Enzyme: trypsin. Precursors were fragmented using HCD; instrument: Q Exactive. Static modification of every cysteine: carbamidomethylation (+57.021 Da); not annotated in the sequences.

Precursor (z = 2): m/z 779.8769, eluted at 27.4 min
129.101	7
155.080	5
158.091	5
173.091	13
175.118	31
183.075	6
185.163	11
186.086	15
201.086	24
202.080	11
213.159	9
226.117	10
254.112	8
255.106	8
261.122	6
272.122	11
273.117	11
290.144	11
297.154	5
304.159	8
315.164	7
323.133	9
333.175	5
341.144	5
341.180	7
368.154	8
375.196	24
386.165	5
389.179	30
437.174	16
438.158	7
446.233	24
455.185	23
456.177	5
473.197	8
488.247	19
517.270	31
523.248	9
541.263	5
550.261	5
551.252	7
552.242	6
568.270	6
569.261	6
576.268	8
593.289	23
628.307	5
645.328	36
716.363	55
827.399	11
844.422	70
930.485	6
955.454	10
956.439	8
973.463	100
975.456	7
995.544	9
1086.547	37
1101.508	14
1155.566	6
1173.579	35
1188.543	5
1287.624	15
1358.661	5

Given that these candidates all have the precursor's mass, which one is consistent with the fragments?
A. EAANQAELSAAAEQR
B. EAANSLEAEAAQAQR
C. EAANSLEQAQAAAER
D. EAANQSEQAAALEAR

C, i.e. EAANSLEQAQAAAER. Match counts for b and y ions: 9 for A, 11 for B, 17 for C and 8 for D.

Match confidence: 0.99
Annotation:
| m/z | ion |
|---|---|
| 158.091 | y1-17 |
| 173.091 | a2 |
| 175.118 | y1 |
| 183.075 | b2-18 |
| 186.086 | internal AN |
| 201.086 | b2 |
| 202.080 | internal NS |
| 254.112 | b3-18 |
| 255.106 | internal ANS-18 |
| 272.122 | b3 |
| 273.117 | internal ANS |
| 297.154 | internal NSL-18 |
| 304.159 | y2 |
| 315.164 | internal NSL |
| 368.154 | b4-18 |
| 375.196 | y3 |
| 386.165 | b4 |
| 446.233 | y4 |
| 455.185 | b5-18 |
| 473.197 | b5 |
| 517.270 | y5 |
| 568.270 | b6-18 |
| 628.307 | y6-17 |
| 645.328 | y6 |
| 716.363 | y7 |
| 827.399 | y8-17 |
| 844.422 | y8 |
| 955.454 | y9-18 |
| 956.439 | y9-17 |
| 973.463 | y9 |
| 1086.547 | y10 |
| 1155.566 | y11-18 |
| 1173.579 | y11 |
| 1287.624 | y12 |
| 1358.661 | y13 |